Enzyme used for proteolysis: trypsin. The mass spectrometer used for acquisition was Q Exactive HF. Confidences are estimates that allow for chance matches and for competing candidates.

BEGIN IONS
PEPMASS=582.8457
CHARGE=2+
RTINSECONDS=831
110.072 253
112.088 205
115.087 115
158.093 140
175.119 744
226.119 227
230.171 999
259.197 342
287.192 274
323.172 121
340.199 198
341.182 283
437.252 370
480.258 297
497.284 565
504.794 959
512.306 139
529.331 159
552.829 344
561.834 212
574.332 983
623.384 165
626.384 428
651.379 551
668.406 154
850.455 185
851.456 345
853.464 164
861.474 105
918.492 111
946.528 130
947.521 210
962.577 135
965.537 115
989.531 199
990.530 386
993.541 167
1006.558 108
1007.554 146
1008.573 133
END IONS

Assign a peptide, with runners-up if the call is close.
1. [TMT6plex]-GPQRPPQR (confident)

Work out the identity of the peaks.
112.088: imm R-NH3
158.093: y1-NH3
175.119: y1
230.171: whole tag
259.197: a1
287.192: b1
323.172: PPQ internal
480.258: y4-NH3
497.284: y4
512.306: b3
574.332: precursor-NH3²⁺
651.379: b4-NH3
668.406: b4
861.474: y7-NH3

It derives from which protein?
Monocarboxylate transporter 4 (Slc16a3, P57787), residues 213 to 220.

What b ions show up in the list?
b1, b3 and b4.